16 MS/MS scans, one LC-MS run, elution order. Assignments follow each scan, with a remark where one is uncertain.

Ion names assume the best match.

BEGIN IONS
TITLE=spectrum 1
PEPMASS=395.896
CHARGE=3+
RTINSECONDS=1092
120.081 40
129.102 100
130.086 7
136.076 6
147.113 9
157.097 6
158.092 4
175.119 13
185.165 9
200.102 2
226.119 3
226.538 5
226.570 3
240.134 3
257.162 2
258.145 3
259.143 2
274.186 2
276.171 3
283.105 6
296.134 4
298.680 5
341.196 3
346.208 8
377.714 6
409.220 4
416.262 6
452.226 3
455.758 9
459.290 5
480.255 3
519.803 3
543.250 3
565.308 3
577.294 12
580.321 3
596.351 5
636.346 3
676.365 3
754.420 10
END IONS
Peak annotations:
y1 +K: 147.113
y3 +AQ: 346.208
y4 +I: 459.290
y5 +H: 596.351
y5²⁺: 298.680
y7 +SA: 754.420
y7²⁺: 377.714
y9²⁺ +GV: 455.758
y10²⁺ +K: 519.803
b2 +FK: 276.171
y1-H2O: 129.102
y1-NH3: 130.086
y2-H2O: 257.162
y2-NH3: 258.145
b2-NH3: 259.143
b3-H2O²⁺: 158.092
internal SAH: 296.134
internal SAHI: 409.220
immonium F: 120.081
Interpretation: FKGVSAHIAQK 0.99
Mods: none
Cleavages seen: 7 of 10
Neutral mass: 1184.666 Da
Residues whose order the peaks leave open: G3-V4, S5-A6, A9-Q10

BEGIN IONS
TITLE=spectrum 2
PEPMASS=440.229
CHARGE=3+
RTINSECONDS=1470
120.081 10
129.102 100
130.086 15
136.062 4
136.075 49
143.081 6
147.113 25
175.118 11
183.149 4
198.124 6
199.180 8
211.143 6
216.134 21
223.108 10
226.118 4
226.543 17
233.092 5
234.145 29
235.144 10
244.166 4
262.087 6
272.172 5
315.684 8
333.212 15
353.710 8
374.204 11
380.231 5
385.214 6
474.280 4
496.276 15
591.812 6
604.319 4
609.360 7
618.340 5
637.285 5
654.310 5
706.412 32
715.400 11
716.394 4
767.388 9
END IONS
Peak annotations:
y1 +K: 147.113
y2 +S: 234.145
y3 +V: 333.212
y4 +Y: 496.276
y5 +L: 609.360
y6 +P: 706.412
y6²⁺: 353.710
y1-H2O: 129.102
y1-NH3: 130.086
y2-H2O: 216.134
internal PL-CO: 183.149
internal PL: 211.143
internal PLY: 374.204
immonium Y: 136.075
Interpretation: M(ox)SYSKPLYVSK 0.99
Mods: oxidation on M1
Cleavages seen: 6 of 10
Neutral mass: 1317.665 Da
Residues whose order the peaks leave open: M1-K5

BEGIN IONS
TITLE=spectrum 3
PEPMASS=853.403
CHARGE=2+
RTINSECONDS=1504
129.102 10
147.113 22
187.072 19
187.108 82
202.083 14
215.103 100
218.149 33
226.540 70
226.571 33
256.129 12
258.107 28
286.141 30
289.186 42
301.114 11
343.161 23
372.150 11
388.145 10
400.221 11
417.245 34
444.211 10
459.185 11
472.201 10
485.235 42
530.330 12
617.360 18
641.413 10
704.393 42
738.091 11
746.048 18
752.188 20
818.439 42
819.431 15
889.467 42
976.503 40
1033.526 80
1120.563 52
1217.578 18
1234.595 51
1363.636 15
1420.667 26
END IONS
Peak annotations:
y1 +K: 147.113
y2 +A: 218.149
y3 +A: 289.186
y4 +Q: 417.245
y5 +L: 530.330
y6 +S: 617.360
y7 +S: 704.393
y8 +N: 818.439
y9 +A: 889.467
y10 +S: 976.503
y11 +G: 1033.526
y12 +S: 1120.563
y13 +N: 1234.595
y14 +E: 1363.636
y15 +G: 1420.667
b2 +DV: 215.103
b3 +A: 286.141
b4 +G: 343.161
b5 +E: 472.201
y1-H2O: 129.102
y4-NH3: 400.221
y13-NH3: 1217.578
a2: 187.108
a5: 444.211
internal GE: 187.072
internal NS: 202.083
internal AGE: 258.107
internal GEN: 301.114
internal AGEN: 372.150
internal GENS: 388.145
Interpretation: DVAGENSGSANSSLQAAK 0.99
Mods: none
Cleavages seen: 16 of 17
Neutral mass: 1704.791 Da
Residues whose order the peaks leave open: D1-V2

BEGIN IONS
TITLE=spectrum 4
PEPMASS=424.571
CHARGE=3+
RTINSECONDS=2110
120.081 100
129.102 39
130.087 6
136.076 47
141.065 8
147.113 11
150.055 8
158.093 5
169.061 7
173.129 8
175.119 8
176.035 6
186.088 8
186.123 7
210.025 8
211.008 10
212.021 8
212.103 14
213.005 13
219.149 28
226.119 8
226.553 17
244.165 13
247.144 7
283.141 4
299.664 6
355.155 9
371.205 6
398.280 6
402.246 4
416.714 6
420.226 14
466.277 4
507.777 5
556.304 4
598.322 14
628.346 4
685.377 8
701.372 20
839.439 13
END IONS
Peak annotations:
y1 +K: 147.113
y2 +P: 244.165
y5 +PQE: 598.322
y5²⁺: 299.664
b2 +GK: 186.123
b4 +IV: 398.280
y1-H2O: 129.102
y1-NH3: 130.087
immonium F: 120.081
Interpretation: GKIVFEPQEPK 0.99
Mods: none
Cleavages seen: 5 of 10
Neutral mass: 1270.691 Da
Residues whose order the peaks leave open: G1-K2, I3-V4, F5-E6, P7-E9

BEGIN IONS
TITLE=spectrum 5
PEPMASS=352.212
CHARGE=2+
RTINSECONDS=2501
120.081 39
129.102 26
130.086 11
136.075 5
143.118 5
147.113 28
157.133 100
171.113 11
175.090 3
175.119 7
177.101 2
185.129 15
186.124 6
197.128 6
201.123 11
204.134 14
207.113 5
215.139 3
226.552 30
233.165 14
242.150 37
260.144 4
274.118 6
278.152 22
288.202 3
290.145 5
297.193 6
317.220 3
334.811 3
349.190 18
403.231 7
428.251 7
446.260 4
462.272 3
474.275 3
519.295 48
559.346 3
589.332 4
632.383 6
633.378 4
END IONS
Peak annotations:
y1 +K: 147.113
y2 +M: 278.152
y3 +A: 349.190
y4 +L: 462.272
y5 +G: 519.295
y6 +L: 632.383
b2 +AL: 185.129
b3 +G: 242.150
y1-H2O: 129.102
y1-NH3: 130.086
y2-H2O: 260.144
a2: 157.133
internal LG-CO: 143.118
internal LG: 171.113
Interpretation: ALGLAMK 0.99
Mods: none
Cleavages seen: 6 of 6
Neutral mass: 702.409 Da
Residues whose order the peaks leave open: none

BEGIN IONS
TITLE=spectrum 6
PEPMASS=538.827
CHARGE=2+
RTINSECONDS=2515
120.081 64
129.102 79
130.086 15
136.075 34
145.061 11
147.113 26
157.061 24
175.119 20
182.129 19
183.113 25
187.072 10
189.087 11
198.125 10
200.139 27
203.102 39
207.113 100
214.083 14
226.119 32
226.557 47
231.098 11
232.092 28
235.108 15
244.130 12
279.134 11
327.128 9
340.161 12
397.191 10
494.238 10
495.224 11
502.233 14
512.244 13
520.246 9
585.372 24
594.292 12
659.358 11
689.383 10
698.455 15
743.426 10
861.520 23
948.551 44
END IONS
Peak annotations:
y1 +R: 175.119
y5: 585.372
y6 +I: 698.455
y7 +Y: 861.520
y8 +S: 948.551
b2-H2O: 198.125
immonium Y: 136.075
Interpretation: KSYIVLPTR 0.99
Mods: none
Cleavages seen: 5 of 8
Neutral mass: 1075.639 Da
Residues whose order the peaks leave open: V5-T8

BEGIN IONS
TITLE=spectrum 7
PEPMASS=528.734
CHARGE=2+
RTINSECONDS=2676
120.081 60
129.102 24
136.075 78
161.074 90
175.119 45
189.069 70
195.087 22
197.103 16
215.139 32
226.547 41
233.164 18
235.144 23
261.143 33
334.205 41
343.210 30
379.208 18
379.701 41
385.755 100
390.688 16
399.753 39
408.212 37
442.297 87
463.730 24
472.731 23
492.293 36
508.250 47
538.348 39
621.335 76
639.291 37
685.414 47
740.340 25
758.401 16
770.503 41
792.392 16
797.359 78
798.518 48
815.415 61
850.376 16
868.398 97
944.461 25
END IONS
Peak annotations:
y1 +R: 175.119
y4 +GFE: 508.250
y5 +M: 639.291
y6 +T: 740.340
y7 +G: 797.359
y8 +A: 868.398
b2 +GM: 189.069
a2: 161.074
immonium F: 120.081
Interpretation: GMAGTMGFER 0.99
Mods: none
Cleavages seen: 6 of 9
Neutral mass: 1055.453 Da
Residues whose order the peaks leave open: G1-M2, G7-E9

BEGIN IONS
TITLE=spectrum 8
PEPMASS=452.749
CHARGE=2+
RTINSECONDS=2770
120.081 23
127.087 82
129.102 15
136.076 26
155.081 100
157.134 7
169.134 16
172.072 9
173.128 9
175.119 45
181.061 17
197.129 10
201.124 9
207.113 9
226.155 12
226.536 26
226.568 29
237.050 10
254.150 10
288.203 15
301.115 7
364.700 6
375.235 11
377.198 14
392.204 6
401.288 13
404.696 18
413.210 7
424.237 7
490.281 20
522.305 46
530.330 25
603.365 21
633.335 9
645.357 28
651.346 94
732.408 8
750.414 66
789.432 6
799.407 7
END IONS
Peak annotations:
y1 +R: 175.119
y3 +TV: 375.235
y4 +F: 522.305
y5 +E: 651.346
y6 +V: 750.414
y7²⁺ +P: 424.237
b2 +GP: 155.081
b3 +V: 254.150
y5-H2O: 633.335
y6-H2O: 732.408
a2: 127.087
a3: 226.155
internal PV-CO: 169.134
internal TV-CO: 173.128
internal PV: 197.129
internal TV: 201.124
immonium F: 120.081
Interpretation: GPVEFTVR 0.99
Mods: none
Cleavages seen: 6 of 7
Neutral mass: 903.483 Da
Residues whose order the peaks leave open: T6-V7

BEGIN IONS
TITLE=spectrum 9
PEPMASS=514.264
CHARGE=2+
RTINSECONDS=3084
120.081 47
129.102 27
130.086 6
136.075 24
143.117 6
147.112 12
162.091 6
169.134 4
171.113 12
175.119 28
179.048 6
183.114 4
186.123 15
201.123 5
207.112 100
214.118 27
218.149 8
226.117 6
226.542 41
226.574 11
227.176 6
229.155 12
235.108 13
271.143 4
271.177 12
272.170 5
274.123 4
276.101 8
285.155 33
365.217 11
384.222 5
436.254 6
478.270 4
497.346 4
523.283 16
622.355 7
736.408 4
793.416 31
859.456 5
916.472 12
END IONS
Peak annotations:
y1 +K: 147.112
y2 +A: 218.149
y3 +F: 365.217
y4 +A: 436.254
y5 +S: 523.283
y6 +V: 622.355
y7 +N: 736.408
y8 +G: 793.416
b2 +SF: 235.108
y1-H2O: 129.102
y1-NH3: 130.086
y2-NH3: 201.123
b3-H2O: 274.123
a2: 207.112
internal NV-CO: 186.123
internal NV: 214.118
immonium F: 120.081
Interpretation: SFGNVSAFAK 0.99
Mods: none
Cleavages seen: 8 of 9
Neutral mass: 1026.513 Da
Residues whose order the peaks leave open: S1-F2

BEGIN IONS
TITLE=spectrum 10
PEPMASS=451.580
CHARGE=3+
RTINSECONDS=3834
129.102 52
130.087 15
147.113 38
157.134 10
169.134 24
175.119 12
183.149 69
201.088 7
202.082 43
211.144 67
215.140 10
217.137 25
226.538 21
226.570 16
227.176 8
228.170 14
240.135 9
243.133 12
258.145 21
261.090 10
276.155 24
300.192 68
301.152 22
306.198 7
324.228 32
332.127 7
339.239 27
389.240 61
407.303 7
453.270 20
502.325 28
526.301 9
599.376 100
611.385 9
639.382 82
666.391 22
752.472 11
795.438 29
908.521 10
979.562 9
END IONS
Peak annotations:
y1 +R: 175.119
y5: 666.391
y6 +E: 795.438
y7 +I: 908.521
y8 +A: 979.562
a2: 217.137
Interpretation: IMEAIESYIKR 0.90
Mods: none
Cleavages seen: 5 of 10
Neutral mass: 1351.718 Da
Residues whose order the peaks leave open: I1-E3, S7-K10

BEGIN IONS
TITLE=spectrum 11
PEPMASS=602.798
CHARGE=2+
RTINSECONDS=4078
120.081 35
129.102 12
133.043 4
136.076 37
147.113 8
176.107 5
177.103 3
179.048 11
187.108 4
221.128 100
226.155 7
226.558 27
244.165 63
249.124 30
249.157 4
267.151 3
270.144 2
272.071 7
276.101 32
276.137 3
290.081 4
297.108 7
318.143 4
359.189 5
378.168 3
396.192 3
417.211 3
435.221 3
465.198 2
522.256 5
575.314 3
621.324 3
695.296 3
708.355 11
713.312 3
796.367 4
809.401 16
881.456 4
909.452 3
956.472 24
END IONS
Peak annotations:
y1 +K: 147.113
y2 +P: 244.165
y3 +D: 359.189
y4 +Y: 522.256
y5 +V: 621.324
y6 +S: 708.355
y7 +T: 809.401
y8 +F: 956.472
b2 +TF: 249.124
b3 +F: 396.192
y1-H2O: 129.102
y2-H2O: 226.155
a2: 221.128
internal SV: 187.108
internal VYD: 378.168
internal FTSV: 435.221
internal SVYD: 465.198
immonium F: 120.081
immonium Y: 136.076
Interpretation: TFFTSVYDPK 0.99
Mods: none
Cleavages seen: 8 of 9
Neutral mass: 1203.581 Da
Residues whose order the peaks leave open: T1-F2

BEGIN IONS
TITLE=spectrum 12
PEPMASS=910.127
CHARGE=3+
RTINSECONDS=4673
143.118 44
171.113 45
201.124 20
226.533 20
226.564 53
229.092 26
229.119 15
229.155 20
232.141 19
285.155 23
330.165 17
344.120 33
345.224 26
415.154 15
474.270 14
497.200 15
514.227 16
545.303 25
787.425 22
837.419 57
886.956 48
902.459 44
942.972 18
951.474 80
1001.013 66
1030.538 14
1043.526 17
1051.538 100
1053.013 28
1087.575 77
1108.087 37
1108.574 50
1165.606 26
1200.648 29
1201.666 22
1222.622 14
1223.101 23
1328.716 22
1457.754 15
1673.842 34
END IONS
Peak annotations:
y2 +GR: 232.141
y3 +L: 345.224
y4 +E: 474.270
y5 +A: 545.303
y7 +EI: 787.425
y8 +D: 902.459
y9 +K: 1030.538
y10 +G: 1087.575
y11 +L: 1200.648
y12 +Q: 1328.716
y13 +E: 1457.754
y15 +SE: 1673.842
y15²⁺: 837.419
y16²⁺ +V: 886.956
y17²⁺ +E: 951.474
y18²⁺ +V: 1001.013
y19²⁺ +T: 1051.538
y20²⁺ +L: 1108.087
y21²⁺ +D: 1165.606
y22²⁺ +N: 1222.622
b2 +VA: 171.113
b3 +N: 285.155
b5 +ND: 514.227
y17-NH3²⁺: 942.972
b5-NH3: 497.200
a2: 143.118
internal TV: 201.124
internal NN: 229.092
internal DL: 229.119
internal DLT: 330.165
internal NND: 344.120
internal ANND: 415.154
Interpretation: VANNDLTVEVSEEQLGKDEIAELGR 0.99
Mods: none
Cleavages seen: 20 of 24
Neutral mass: 2727.359 Da
Residues whose order the peaks leave open: V1-A2, S11-E12, E19-I20, G24-R25

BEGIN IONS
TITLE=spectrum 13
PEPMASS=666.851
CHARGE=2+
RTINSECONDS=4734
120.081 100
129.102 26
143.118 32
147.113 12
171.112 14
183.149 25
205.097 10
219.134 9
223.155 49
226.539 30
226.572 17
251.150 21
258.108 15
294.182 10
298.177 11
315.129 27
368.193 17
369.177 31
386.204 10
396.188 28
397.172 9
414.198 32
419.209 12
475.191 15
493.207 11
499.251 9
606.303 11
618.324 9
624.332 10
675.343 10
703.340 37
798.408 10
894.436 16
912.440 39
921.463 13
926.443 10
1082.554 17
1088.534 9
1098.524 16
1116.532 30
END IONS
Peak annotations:
y1 +K: 147.113
y2 +F: 294.182
y6: 798.408
y7 +N: 912.440
y9 +LG: 1082.554
b2 +HI: 251.150
b8: 926.443
y1-H2O: 129.102
y7-H2O: 894.436
a2: 223.155
immonium F: 120.081
Interpretation: HILGNFDEIFK 0.99
Mods: none
Cleavages seen: 6 of 10
Neutral mass: 1331.687 Da
Residues whose order the peaks leave open: H1-I2, L3-G4, F6-E8

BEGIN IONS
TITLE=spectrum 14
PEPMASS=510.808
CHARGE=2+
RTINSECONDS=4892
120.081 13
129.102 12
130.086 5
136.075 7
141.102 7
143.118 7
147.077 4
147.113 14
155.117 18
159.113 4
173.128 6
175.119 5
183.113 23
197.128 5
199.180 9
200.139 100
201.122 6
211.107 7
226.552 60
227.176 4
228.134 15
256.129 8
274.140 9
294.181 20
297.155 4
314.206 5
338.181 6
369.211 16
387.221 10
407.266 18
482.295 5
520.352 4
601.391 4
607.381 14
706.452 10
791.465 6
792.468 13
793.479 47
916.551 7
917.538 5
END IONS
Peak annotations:
y1 +K: 147.113
y2 +F: 294.181
y3 +L: 407.266
y4 +I: 520.352
y5 +S: 607.381
y6 +V: 706.452
y7 +S: 793.479
b2 +NL: 228.134
y1-H2O: 129.102
y1-NH3: 130.086
b2-NH3: 211.107
b3-H2O: 297.155
a2: 200.139
internal LS-CO: 173.128
internal LS-H2O: 183.113
internal IL-CO: 199.180
internal LS: 201.122
internal IL: 227.176
internal SVS-H2O: 256.129
internal SVS: 274.140
internal SIL: 314.206
internal LSVS: 387.221
immonium F: 120.081
Interpretation: NLSVSILFK 0.99
Mods: none
Cleavages seen: 7 of 8
Neutral mass: 1019.601 Da
Residues whose order the peaks leave open: N1-L2

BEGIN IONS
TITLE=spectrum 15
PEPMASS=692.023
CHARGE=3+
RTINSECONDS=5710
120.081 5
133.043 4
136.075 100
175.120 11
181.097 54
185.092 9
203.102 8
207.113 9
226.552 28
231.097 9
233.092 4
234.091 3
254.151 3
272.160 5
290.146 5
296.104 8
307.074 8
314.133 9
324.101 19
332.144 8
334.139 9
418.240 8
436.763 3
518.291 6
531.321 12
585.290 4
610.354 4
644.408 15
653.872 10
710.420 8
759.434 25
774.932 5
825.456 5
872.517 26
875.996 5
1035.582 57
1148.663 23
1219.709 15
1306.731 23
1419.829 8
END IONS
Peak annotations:
y1 +R: 175.120
y2 +D: 290.146
y3 +K: 418.240
y4 +L: 531.321
y5 +I: 644.408
y6 +D: 759.434
y7 +L: 872.517
y7²⁺: 436.763
y8 +Y: 1035.582
y8²⁺: 518.291
y9 +I: 1148.663
y10 +A: 1219.709
y10²⁺: 610.354
y11 +S: 1306.731
y11²⁺: 653.872
y12 +L: 1419.829
y12²⁺: 710.420
y13²⁺ +E: 774.932
y14²⁺ +T: 825.456
b2 +YC(cam): 324.101
a2: 296.104
internal TT-H2O: 185.092
internal TT: 203.102
internal TE: 231.097
internal LSA-H2O: 254.151
internal LSA: 272.160
internal TTE-H2O: 314.133
internal TTE: 332.144
immonium C(cam): 133.043
immonium Y: 136.075
Interpretation: YC(cam)TTELSAIYLDILKDR 0.99
Mods: carbamidomethylation on C2
Cleavages seen: 15 of 16
Neutral mass: 2073.047 Da
Residues whose order the peaks leave open: Y1-C2

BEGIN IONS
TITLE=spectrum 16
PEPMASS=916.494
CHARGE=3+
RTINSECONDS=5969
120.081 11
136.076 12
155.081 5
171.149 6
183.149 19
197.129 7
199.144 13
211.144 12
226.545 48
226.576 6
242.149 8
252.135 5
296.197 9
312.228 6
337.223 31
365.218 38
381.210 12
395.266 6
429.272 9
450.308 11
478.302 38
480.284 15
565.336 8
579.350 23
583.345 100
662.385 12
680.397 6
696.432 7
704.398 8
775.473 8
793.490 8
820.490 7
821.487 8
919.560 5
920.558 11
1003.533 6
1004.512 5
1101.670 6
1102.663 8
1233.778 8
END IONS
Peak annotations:
y4: 478.302
y6 +PE: 704.398
y9 +ANN: 1003.533
immonium F: 120.081
immonium Y: 136.076
Interpretation: LIVNNLPFIYISEDLANNPEFALK 0.60; or something else 0.40
Neutral mass: 2746.460 Da

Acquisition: Origin (species): Fervidobacterium changbaicum. Bead-beating protein extraction, short SDS-PAGE migration, single band excision, cysteine alkylation, trypsin digestion; Exploris 480 data-dependent acquisition, label-free spectral counting. The sample: strain: CBS-1; genome: CP026721. The enzyme used for digestion was trypsin. Run on Orbitrap Exploris 480.